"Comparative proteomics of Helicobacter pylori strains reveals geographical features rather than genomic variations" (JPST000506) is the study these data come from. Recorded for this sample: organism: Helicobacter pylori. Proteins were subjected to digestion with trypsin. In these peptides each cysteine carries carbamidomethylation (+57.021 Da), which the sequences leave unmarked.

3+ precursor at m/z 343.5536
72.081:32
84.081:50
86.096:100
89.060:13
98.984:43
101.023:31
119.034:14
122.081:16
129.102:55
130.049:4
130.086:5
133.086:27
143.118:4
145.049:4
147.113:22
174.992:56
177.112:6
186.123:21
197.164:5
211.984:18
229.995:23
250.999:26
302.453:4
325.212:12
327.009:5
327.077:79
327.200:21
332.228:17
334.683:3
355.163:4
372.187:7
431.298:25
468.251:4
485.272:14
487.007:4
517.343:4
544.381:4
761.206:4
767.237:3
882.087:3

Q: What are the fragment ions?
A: y1 +K = 147.113, y3 +GK = 332.228, y4 +V = 431.298, y5 +I = 544.381, b3 +KNE = 372.187, b4 +L = 485.272, y1-H2O = 129.102, y1-NH3 = 130.086, b3-NH3 = 355.163, imm V = 72.081, imm K-NH3 = 84.081, imm L/I = 86.096

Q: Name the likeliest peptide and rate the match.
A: KNELIVGKK, probability 99%